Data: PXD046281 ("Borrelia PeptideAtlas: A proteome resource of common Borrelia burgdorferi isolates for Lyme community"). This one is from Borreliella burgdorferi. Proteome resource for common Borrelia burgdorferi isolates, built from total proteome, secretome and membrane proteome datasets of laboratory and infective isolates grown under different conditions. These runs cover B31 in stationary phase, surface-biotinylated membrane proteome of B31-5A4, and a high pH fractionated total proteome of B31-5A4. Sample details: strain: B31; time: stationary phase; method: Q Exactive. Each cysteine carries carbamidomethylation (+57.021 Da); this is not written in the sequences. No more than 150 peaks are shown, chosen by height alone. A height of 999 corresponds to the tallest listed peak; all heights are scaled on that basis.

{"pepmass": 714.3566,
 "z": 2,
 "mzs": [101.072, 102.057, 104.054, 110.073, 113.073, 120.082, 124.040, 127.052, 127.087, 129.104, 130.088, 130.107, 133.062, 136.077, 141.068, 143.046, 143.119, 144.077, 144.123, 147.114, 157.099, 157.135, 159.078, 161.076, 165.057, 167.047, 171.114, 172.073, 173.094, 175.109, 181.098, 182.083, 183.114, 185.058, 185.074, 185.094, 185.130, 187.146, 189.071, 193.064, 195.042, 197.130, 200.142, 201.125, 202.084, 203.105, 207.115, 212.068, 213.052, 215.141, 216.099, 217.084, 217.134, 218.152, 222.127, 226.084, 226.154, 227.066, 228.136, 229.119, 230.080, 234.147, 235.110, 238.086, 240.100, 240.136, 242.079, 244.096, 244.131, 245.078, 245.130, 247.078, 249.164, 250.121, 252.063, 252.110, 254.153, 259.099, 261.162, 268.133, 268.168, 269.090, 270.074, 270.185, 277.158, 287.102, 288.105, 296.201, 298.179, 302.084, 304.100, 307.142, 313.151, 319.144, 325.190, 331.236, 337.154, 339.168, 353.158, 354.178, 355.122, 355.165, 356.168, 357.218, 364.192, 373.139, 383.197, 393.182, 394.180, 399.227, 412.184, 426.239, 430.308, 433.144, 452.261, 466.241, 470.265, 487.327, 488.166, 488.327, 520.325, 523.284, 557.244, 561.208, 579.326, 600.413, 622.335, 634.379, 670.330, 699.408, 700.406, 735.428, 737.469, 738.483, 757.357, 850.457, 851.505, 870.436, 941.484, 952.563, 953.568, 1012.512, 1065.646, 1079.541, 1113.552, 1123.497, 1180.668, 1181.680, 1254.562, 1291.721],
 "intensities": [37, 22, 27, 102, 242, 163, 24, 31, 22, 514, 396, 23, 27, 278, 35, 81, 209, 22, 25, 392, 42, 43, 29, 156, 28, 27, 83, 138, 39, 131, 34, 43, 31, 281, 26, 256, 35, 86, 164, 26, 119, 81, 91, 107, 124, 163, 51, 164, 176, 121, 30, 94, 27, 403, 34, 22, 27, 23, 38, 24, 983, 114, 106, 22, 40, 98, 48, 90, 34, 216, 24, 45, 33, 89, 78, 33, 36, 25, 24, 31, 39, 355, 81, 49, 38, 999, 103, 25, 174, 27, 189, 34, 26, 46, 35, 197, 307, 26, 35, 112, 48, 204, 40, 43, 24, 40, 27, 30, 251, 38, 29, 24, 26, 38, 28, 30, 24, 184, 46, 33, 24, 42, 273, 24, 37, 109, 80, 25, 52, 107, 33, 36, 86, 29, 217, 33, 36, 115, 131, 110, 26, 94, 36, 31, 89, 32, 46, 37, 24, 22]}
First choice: YVMYLVT(ph)FLAK, probability 0.95
Mods: phosphorylation on T7 | Calculated mass: 1426.6972 Da | Precursor mass error: +1.0 ppm | Intensity explained: 22% | Backbone bonds with an ion: 6 of 10 | Order not shown by the fragments: Y1-M3, V6-F8
Peak identities: 147.114: y1, 218.152: y2, 331.236: y3, 394.180: b3, 557.244: b4, 670.330: b5, 129.104: y1-18, 130.088: y1-17, 200.142: y2-18, 201.125: y2-17, 245.130: b2-18, 104.054: immonium M, 120.082: immonium F, 136.077: immonium Y, 130.107: y1-18 isotope